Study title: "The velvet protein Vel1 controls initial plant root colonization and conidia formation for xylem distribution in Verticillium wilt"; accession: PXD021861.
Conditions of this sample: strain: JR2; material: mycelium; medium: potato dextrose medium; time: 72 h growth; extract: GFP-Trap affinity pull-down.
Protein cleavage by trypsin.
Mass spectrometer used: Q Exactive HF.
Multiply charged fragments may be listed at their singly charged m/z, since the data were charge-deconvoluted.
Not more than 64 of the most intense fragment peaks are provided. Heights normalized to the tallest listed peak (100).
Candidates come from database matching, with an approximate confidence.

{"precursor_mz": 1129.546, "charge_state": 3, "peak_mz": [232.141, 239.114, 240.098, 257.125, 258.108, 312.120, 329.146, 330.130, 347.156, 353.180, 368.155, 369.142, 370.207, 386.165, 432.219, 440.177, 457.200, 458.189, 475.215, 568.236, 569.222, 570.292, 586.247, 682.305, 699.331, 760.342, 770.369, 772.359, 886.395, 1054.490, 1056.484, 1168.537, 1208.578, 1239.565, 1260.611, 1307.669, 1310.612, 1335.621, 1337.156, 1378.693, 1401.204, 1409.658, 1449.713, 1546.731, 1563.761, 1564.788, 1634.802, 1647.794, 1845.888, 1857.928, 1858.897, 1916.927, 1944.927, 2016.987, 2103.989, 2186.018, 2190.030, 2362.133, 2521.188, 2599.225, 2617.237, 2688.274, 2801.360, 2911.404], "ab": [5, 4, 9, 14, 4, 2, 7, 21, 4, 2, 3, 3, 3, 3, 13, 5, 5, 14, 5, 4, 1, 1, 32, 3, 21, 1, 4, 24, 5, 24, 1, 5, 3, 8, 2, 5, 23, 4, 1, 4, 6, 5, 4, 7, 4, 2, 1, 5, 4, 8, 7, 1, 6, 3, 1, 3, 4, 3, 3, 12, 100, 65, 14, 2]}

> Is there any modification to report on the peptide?
Yes - acetylation on the N-terminus.

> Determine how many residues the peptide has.
Its length is 34 residues.

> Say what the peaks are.
232.14 [y2+], 432.22 [y4+], 772.36 [y7+], 886.40 [y8+], 1054.49 [y10+], 1168.54 [y11+], 1239.57 [y12+], 1310.61 [y13+], 1409.66 [y14+], 1546.73 [y15+], 1647.79 [y16+], 1857.93 [y18+], 1944.93 [y19+], 2190.03 [y22+], 2362.13 [y24+], 1260.61 [y26++], 2617.24 [y27+], 2688.27 [y28+], 2801.36 [y29+], 1401.20 [y29++], 330.13 [b3+], 458.19 [b4+], 586.25 [b5+], 699.33 [b6+], 770.37 [b7+], 329.15 [y6-H2O++], 2599.23 [y27-H2O+], 2911.40 [y30-H2O+], 312.12 [b3-H2O+], 440.18 [b4-H2O+], 568.24 [b5-H2O+], 569.22 [b5-NH3+], 682.31 [b6-NH3+], 239.11 [int. TH], 240.10 [int. EQ-H2O], 257.13 [int. QQ], 258.11 [int. EQ], 347.16 [int. TASS], 368.16 [int. EQQ-H2O], 370.21 [int. QQI], 386.17 [int. EQQ]

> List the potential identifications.
(ac)-SAEQQIAPGTTASSASPITHVAANPANPQDAEGR
Est. probability: 99%